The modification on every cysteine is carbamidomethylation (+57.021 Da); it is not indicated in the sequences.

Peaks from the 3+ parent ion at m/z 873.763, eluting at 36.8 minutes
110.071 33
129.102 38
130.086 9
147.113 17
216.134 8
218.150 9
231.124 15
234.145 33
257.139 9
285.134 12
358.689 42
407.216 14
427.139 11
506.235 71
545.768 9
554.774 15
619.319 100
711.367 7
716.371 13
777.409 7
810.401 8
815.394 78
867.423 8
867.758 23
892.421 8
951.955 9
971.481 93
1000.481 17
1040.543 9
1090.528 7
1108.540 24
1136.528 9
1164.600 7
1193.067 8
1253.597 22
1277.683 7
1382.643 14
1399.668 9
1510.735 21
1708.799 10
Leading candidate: RSFDIPPPPMDEKHPYYNSISK isolated at M+1 - 0.90
Modified residues: none
Order not fixed by the main ion series: R1-D4, P9-D11, P15-Y16, Y17-S19
Explained peaks: y1+ +K 147.113, y2+ +S 234.145, y6+ 711.367, y8+ +PY 971.481, y9+ +H 1108.540, y9++ 554.774, y14+ 1708.799, y16++ +PP 951.955, y17++ +P 1000.481, b4+ 506.235, b5+ +I 619.319, b6+ +P 716.371, b6++ 358.689, b7++ +P 407.216, b11+ 1253.597, b12+ +E 1382.643, b13+ +K 1510.735, b19++ 1136.528, b20++ +I 1193.067, y1-H2O+ 129.102, y1-NH3+ 130.086, y2-H2O+ 216.134, y9-H2O+ 1090.528, y9-H2O++ 545.768, b14-H2O++ 815.394, precursor-H2O+++ 867.423, precursor-NH3+++ 867.758, imm(H) 110.071

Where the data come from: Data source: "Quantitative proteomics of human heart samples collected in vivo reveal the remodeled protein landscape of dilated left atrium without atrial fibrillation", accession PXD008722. The origin of the sample is Homo sapiens. Sample details: material: right atrium biopsy; clinical group: mitral valve regurgitation; fraction: 9. Digestion enzyme: trypsin. MS2 spectra: HCD, acquired on Q Exactive.